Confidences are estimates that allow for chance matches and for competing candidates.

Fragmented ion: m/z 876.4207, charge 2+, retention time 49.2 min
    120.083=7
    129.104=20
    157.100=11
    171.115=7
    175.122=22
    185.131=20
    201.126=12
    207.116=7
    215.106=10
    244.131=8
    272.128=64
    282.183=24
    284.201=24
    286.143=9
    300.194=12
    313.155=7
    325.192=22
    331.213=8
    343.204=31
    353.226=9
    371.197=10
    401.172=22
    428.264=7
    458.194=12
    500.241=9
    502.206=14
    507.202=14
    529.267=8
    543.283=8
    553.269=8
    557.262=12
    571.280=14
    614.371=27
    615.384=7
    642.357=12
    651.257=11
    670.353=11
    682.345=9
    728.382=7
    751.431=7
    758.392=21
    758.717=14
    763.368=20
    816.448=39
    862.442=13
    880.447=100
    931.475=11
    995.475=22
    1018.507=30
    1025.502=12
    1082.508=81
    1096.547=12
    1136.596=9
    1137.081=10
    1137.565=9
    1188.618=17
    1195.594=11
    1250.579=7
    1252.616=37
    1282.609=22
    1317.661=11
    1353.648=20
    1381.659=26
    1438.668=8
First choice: VDGVEGISDPTGM[+15.9949]FGVR
P(correct): 0.90
Chemical formula: C74H118N20O27S
Calculated monoisotopic mass: 1750.8196 Da
Precursor mass error: +4.1 ppm
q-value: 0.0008
Observed mass: 1750.827 Da
Peak labels: 175.122 [y1], 331.213 [y3], 682.345 [y6], 880.447 [y8], 995.475 [y9], 1082.508 [y10], 1195.594 [y11], 1252.616 [y12], 1381.659 [y13], 215.106 [b2], 272.128 [b3], 371.197 [b4], 500.241 [b5], 557.262 [b6], 670.353 [b7], 816.448 [y8-CH4SO], 862.442 [y8-H2O], 931.475 [y9-CH4SO], 1018.507 [y10-CH4SO], 1188.618 [y12-CH4SO], 1317.661 [y13-CH4SO], 244.131 [a3], 343.204 [a4], 529.267 [a6], 642.357 [a7], 286.143 [internal-GVE], 401.172 [internal-DGVE], 120.083 [immonium F]

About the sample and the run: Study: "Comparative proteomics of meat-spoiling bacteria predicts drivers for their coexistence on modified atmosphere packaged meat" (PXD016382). Experimental condition: material: bacterial cells; medium: meat simulation medium; time: exponential growth phase. The sample was digested using trypsin. Instrument used: Q Exactive HF-X. Fragmentation used: HCD.